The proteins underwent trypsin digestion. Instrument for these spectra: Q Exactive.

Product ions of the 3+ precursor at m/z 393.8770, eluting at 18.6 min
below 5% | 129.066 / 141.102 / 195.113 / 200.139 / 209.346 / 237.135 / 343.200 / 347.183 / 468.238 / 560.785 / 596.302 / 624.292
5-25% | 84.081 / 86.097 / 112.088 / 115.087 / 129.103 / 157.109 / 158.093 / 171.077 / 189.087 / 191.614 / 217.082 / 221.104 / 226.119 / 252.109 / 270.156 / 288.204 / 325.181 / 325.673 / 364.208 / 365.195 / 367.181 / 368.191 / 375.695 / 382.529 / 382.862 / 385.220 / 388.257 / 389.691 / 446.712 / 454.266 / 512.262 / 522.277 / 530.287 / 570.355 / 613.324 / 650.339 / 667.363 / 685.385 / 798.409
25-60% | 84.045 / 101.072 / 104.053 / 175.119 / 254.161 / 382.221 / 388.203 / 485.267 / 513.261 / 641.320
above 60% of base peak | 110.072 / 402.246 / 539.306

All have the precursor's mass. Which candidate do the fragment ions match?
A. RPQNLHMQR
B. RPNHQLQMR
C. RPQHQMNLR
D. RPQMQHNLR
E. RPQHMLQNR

Answer: D
Matched b and y ion counts: 6 for A, 3 for B, 10 for C, 15 for D and 6 for E.

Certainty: 99%
Labelled peaks:
mz,ion
175.12,y1
288.20,y2
402.25,y3
539.31,y4
270.16,y4++
667.36,y5
798.41,y6
512.26,y8++
254.16,b2
382.22,b3
191.61,b3++
513.26,b4
641.32,b5
389.69,b6++
446.71,b7++
157.11,y1-H2O
158.09,y1-NH3
385.22,y3-NH3
522.28,y4-NH3
650.34,y5-NH3
325.67,y5-NH3++
237.14,b2-NH3
364.21,b3-H2O
365.20,b3-NH3
624.29,b5-NH3
485.27,a4
613.32,a5
388.20,parent-NH3+++
226.12,internal PQ
252.11,internal HN
84.05,imm. Q-NH3
86.10,imm. L/I
101.07,imm. Q
104.05,imm. M
110.07,imm. H
112.09,imm. R-NH3